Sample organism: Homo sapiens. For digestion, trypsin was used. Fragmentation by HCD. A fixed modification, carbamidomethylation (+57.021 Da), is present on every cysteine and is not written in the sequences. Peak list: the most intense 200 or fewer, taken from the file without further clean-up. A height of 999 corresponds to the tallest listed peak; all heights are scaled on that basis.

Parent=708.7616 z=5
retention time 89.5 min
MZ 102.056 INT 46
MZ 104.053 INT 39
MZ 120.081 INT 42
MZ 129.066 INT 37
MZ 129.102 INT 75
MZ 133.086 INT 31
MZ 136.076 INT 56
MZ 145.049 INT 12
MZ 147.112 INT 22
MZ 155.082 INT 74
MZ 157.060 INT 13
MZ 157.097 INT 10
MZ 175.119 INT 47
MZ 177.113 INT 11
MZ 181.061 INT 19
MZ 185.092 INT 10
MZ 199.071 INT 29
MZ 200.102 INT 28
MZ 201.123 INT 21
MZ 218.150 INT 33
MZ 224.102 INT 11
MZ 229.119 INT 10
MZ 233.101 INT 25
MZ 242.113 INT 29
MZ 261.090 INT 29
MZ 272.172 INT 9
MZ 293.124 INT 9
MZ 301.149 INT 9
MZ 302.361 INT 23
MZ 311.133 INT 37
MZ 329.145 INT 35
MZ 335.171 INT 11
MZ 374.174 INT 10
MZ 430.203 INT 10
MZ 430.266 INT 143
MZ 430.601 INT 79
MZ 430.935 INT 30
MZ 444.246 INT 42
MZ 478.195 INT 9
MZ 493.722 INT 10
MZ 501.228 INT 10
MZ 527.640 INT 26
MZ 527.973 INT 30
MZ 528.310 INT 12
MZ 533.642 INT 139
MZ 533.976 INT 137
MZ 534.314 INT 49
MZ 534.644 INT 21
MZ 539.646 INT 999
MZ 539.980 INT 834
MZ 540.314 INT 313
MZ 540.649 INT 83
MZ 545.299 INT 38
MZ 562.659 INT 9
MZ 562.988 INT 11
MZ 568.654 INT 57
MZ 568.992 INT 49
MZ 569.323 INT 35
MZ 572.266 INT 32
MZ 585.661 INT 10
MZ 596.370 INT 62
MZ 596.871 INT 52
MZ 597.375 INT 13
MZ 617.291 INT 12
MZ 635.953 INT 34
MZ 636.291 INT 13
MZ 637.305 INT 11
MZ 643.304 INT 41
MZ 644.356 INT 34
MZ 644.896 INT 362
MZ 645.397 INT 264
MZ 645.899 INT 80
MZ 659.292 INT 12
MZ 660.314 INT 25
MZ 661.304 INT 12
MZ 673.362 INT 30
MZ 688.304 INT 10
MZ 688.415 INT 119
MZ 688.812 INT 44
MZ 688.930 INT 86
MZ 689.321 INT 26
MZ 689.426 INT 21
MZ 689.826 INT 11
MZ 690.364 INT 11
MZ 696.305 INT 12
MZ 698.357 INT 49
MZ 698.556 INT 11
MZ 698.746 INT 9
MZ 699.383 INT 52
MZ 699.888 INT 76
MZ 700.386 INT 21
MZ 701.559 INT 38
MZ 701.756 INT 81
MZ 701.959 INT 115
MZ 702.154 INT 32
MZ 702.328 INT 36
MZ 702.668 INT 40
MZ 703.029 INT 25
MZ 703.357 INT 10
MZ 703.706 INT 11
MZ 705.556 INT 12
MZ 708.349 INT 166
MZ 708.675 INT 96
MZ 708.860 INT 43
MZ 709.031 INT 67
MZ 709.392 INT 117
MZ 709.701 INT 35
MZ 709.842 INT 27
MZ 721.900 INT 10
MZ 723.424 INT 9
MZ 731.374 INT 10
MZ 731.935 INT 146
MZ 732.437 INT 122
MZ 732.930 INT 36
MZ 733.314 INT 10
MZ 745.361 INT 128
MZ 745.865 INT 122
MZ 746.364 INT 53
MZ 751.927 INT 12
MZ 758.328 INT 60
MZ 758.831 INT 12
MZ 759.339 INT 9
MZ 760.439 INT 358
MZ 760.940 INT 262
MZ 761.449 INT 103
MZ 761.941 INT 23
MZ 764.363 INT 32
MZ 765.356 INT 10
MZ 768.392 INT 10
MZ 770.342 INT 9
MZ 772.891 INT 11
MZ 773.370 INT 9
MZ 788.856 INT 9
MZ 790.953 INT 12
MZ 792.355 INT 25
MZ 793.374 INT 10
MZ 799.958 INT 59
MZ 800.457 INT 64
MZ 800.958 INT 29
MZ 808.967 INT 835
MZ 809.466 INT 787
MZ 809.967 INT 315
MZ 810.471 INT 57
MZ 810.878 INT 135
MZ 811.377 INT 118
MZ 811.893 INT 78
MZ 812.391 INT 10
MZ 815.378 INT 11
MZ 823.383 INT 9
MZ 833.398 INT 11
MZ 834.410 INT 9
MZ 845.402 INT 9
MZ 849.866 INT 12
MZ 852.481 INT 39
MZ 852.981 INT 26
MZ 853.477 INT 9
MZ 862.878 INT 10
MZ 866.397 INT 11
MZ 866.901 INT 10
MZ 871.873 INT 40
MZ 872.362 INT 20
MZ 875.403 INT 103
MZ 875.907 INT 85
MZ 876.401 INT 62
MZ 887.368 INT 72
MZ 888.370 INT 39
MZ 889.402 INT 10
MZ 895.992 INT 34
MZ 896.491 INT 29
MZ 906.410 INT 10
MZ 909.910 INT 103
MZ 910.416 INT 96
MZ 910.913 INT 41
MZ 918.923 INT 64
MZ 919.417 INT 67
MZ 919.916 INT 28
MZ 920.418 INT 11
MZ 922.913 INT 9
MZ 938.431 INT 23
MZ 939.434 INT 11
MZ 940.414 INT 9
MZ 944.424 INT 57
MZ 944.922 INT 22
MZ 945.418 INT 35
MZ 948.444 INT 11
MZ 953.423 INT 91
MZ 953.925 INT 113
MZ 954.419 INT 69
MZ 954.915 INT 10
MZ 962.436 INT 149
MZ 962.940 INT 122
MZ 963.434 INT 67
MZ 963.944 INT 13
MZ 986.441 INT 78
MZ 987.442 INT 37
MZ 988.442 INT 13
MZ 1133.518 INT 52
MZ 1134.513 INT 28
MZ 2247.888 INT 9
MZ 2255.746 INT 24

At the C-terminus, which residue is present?
Arginine, R.

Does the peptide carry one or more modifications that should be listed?
None to report.

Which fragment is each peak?
175.119 y1; 596.370 y10++; 644.896 y11++; 430.266 y11+++; 688.415 y12++; 731.935 y13++; 760.439 y14++; 808.967 y15++; 539.646 y15+++; 852.481 y16++; 568.654 y16+++; 895.992 y17++; 501.228 b4; 572.266 b5; 643.304 b6; 758.328 b7; 887.368 b8; 986.441 b9; 493.722 b9++; 1133.518 b10; 688.812 b12++; 745.361 b13++; 810.878 b14++; 875.403 b15++; 918.923 b16++; 962.436 b17++; 723.424 y13-NH3++; 751.927 y14-NH3++; 799.958 y15-H2O++; 800.457 y15-NH3++; 242.113 b4-H2O++; 866.397 b15-H2O++; 909.910 b16-H2O++; 953.423 b17-H2O++; 155.082 PG internal; 157.097 SP-CO internal; 185.092 SP internal; 201.123 EV-CO internal; 229.119 EV internal; 261.090 ME internal; 329.145 SSPG internal; 374.174 IME internal; 102.056 immonium E; 104.053 immonium M; 120.081 immonium F; 430.601 y11+++ isotope; 430.935 y11+++ 2nd isotope; 539.980 y15+++ isotope; 540.314 y15+++ 2nd isotope; 540.649 y15+++ 3rd isotope; 568.992 y16+++ isotope; 569.323 y16+++ 2nd isotope; 596.871 y10++ isotope; 597.375 y10++ 2nd isotope; 645.397 y11++ isotope; 645.899 y11++ 2nd isotope; 732.437 y13++ isotope; 745.865 b13++ isotope; 746.364 b13++ 2nd isotope; 760.940 y14++ isotope; 800.958 y15-NH3++ isotope; 809.466 y15++ isotope; 809.967 y15++ 2nd isotope; 810.471 y15++ 3rd isotope; 811.377 b14++ isotope; 852.981 y16++ isotope; 853.477 y16++ 2nd isotope; 866.901 b15-H2O++ isotope; 875.907 b15++ isotope; 876.401 b15++ 2nd isotope; 888.370 b8 isotope; 896.491 y17++ isotope; 910.416 b16-H2O++ isotope; 910.913 b16-H2O++ 2nd isotope; 953.925 b17-H2O++ isotope; 954.419 b17-H2O++ 2nd isotope; 954.915 b17-H2O++ 3rd isotope; 962.940 b17++ isotope; 963.434 b17++ 2nd isotope; 963.944 b17++ 3rd isotope; 987.442 b9 isotope; 988.442 b9 2nd isotope; 1134.513 b10 isotope

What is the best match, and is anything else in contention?
KNEEAADEVFKDIMESSPGSSPPNLTPKPLRR
Conf.: very high, 99%
Alternative assignments: nothing close

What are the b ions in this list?
b4, b5, b6, b7, b8, b9, b10, b12, b13, b14, b15, b16 and b17.

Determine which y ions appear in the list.
y1, y10, y11, y12, y13, y14, y15, y16 and y17.